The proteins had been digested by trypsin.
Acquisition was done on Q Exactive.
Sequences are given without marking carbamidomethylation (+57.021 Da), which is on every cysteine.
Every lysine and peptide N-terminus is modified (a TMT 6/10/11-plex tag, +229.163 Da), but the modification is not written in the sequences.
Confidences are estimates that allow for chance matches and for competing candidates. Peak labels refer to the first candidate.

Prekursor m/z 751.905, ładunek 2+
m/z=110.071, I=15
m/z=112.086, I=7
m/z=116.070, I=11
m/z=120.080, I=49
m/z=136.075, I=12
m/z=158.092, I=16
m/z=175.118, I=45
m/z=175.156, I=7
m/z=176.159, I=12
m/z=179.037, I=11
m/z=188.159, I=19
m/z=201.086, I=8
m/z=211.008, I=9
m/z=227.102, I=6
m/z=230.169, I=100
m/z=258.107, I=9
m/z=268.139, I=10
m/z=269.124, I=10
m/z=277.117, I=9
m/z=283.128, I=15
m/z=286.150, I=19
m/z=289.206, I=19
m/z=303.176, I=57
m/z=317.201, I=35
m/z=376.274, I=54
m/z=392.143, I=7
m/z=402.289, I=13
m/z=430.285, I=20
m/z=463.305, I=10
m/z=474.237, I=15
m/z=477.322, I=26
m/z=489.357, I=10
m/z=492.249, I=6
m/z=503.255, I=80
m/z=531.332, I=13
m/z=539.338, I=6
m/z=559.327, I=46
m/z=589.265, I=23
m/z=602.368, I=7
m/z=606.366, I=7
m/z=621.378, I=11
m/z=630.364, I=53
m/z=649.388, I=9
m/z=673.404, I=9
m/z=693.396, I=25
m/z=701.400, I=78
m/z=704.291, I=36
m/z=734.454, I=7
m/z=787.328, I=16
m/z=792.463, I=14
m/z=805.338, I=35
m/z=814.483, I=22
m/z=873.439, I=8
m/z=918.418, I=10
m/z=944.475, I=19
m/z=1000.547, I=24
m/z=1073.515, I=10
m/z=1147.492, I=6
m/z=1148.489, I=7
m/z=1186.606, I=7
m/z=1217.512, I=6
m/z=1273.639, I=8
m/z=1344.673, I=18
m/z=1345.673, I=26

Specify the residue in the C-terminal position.
R = arginine.

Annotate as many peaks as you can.
  175.12 y(1) +R
  303.18 y(2) +Q
  503.26 y(4) +AE
  873.44 y(8)
  944.48 y(9) +A
  1073.52 y(10) +E
  1186.61 y(11) +L
  317.20 b(1) +S
  430.29 b(2) +L
  559.33 b(3) +E
  630.36 b(4) +A
  701.40 b(5) +A
  814.48 b(6) +I
  1000.55 b(8) +AD
  158.09 y(1)-NH3
  286.15 y(2)-NH3
  289.21 a(1)
  402.29 a(2)
  531.33 a(3)
  602.37 a(4)
  673.40 a(5)
  201.09 int. EA
  258.11 int. EQ
  112.09 Imm-R-NH3
  230.17 intact tag

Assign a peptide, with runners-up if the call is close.
SLEAAIADAEQR (99%)